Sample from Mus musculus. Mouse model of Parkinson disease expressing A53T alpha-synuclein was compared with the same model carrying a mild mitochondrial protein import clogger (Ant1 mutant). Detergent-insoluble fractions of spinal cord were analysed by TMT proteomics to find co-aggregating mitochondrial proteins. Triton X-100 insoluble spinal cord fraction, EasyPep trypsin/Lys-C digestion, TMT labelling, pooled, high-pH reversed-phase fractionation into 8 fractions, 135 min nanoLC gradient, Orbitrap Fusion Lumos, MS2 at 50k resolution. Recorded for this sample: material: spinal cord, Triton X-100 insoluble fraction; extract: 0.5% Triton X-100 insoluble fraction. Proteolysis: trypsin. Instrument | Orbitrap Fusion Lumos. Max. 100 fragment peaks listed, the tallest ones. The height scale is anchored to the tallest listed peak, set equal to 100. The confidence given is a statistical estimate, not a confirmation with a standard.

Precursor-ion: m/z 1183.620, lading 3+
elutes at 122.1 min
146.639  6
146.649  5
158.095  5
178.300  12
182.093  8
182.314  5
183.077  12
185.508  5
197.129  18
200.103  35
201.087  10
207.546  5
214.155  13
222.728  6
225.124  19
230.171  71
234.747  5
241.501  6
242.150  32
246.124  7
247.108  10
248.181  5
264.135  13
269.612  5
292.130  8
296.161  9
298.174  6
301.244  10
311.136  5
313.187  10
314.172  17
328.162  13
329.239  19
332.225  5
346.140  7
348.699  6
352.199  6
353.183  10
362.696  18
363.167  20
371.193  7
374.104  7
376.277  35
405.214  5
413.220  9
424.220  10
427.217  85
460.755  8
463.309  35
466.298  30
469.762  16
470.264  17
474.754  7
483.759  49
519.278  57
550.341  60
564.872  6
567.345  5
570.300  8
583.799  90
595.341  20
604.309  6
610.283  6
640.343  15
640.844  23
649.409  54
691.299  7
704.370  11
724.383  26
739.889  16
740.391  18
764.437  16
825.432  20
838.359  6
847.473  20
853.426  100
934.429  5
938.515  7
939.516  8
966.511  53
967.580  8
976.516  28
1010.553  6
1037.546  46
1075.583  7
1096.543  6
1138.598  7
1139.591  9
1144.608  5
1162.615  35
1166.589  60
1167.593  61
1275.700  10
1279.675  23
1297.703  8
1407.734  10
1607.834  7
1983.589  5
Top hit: (+229.16)-VHEEEIAELQAQIQYAQISVEM(+15.99)DVSSK(+229.16), confident
Modifications: a TMT 6/10/11-plex tag on the N-terminus, oxidation on M22 and a TMT 6/10/11-plex tag on K27; Calculated mass: 3547.8122 Da; Matched intensity: 83%; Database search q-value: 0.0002; Organism: Mus musculus; Precursor neutral mass: 3547.838 Da
Peaks accounted for: 183.077 is AE-H2O internal, 200.103 is QA internal, 201.087 is AE internal, 214.155 is LQ-CO internal, 230.171 is whole tag, 242.150 is LQ internal, 264.135 is QY-CO internal, 292.130 is QY internal, 296.161 is EIA-H2O internal, 298.174 is b3²⁺, 301.244 is a1, 313.187 is LQA internal, 314.172 is EIA internal, 328.162 is QAQ internal, 329.239 is b1, 353.183 is ELQ-H2O internal, 362.696 is b4²⁺, 363.167 is QYA internal, 371.193 is ELQ internal, 376.277 is y1, 405.214 is IQY internal, 427.217 is b5²⁺, 463.309 is y2, 466.298 is b2, 474.754 is b6-H2O²⁺, 483.759 is b6²⁺, 519.278 is b7²⁺, 550.341 is y3, 567.345 is a3, 570.300 is y8²⁺, 583.799 is b8²⁺, 595.341 is b3, 640.343 is b9²⁺, 640.844 is b9²⁺ 13C, 649.409 is y4, 704.370 is b10²⁺, 724.383 is b4, 739.889 is b11²⁺, 740.391 is b11²⁺ 13C, 764.437 is y5, 825.432 is a5, 847.473 is y6-CH4SO, 853.426 is b5, 938.515 is a6, 939.516 is a6 13C, 966.511 is b6, 976.516 is y7-CH4SO, 1037.546 is b7, 1075.583 is y8-CH4SO, 1138.598 is a8, 1139.591 is y8, 1162.615 is y9-CH4SO, 1166.589 is b8, 1167.593 is b8 13C, 1275.700 is y10-CH4SO, 1279.675 is b9, 1407.734 is b10